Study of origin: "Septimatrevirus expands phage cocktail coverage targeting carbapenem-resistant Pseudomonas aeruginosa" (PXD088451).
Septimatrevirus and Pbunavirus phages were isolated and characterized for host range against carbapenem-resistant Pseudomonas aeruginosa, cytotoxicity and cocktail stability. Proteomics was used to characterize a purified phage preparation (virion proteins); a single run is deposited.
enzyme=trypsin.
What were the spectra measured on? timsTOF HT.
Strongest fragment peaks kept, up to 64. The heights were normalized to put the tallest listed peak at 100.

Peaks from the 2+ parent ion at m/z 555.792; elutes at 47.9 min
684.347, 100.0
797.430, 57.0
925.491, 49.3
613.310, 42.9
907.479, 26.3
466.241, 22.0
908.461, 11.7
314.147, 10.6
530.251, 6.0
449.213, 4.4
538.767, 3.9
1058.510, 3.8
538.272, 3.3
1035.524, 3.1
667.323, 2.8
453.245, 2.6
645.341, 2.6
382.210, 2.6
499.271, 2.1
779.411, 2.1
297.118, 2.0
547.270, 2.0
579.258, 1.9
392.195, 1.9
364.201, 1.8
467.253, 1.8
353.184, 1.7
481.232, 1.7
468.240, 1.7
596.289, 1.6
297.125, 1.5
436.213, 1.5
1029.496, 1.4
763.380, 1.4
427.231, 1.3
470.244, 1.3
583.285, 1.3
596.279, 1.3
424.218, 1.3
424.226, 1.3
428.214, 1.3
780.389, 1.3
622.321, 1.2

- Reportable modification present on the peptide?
  The answer is no.

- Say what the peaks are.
  y3 (466.241), y4 (613.310), y5 (684.347), y6 (797.430), y7 (925.491), b3 (314.147), b4 (427.231), b6 (645.341), y3-NH3 (449.213), y4-NH3 (596.279), y5-NH3 (667.323), y7-NH3 (908.461), b3-NH3 (297.118), parent-NH3++ (547.270)

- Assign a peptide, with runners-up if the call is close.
  GQQLAFYQR 99%

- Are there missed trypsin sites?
  Missed sites: 0.